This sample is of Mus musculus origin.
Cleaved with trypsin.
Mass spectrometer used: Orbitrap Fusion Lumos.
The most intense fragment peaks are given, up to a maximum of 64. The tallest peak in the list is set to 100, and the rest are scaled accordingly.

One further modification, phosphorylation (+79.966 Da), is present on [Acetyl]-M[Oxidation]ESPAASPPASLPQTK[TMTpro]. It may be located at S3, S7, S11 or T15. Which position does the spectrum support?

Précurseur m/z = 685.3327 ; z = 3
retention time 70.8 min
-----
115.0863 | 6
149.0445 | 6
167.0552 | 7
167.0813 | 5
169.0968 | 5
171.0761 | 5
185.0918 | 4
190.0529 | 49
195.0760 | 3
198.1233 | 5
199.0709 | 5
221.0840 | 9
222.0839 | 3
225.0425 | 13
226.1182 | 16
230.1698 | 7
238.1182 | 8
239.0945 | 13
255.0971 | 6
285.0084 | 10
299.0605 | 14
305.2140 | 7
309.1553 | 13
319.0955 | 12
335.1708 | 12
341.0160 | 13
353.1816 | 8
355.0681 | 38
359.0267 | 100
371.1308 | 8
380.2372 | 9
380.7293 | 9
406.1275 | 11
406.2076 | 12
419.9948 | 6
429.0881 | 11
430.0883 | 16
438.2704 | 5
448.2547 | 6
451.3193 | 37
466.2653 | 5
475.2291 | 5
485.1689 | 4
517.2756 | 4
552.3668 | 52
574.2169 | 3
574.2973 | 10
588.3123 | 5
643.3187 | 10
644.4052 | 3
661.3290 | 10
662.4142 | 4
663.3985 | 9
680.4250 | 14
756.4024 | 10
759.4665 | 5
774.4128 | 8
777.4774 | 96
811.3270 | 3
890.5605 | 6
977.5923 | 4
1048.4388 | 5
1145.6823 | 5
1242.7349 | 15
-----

Placement on S7 fits b3 at 406.1275 and b5 at 574.2169; placement on S3 does not. S7 accounts for y6 at 977.5923, y8 at 1145.6823 and y9 at 1242.7349, which S11 cannot do. The ions y2 at 552.3668, y4 at 777.4774 and y9 at 1242.7349 fit S7 and not T15. Result: site S7, [Acetyl]-M[Oxidation]ESPAAS[Phospho]PPASLPQTK[TMTpro].

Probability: 98%
Peak annotations:
y1: 451.3193
y2: 552.3668
y3: 680.4250
y4: 777.4774
y5: 890.5605
y6: 977.5923
y8: 1145.6823
y9: 1242.7349
b1: 190.0529
b2: 319.0955
b3: 406.1275
b5: 574.2169
y3-H2O: 662.4142
y3-NH3: 663.3985
y4-H2O: 759.4665
y4-H2O²⁺: 380.2372
y4-NH3²⁺: 380.7293
b2-CH4SO: 255.0971
b4-H2O: 485.1689
b8-H3PO4: 811.3270
int. SP-H2O: 167.0813
int. PA: 169.0968
int. SP: 185.0918
int. PQ-CO: 198.1233
int. PQ: 226.1182
int. PPAS: 353.1816
int. PPASL: 466.2653
cleaved tag: 305.2140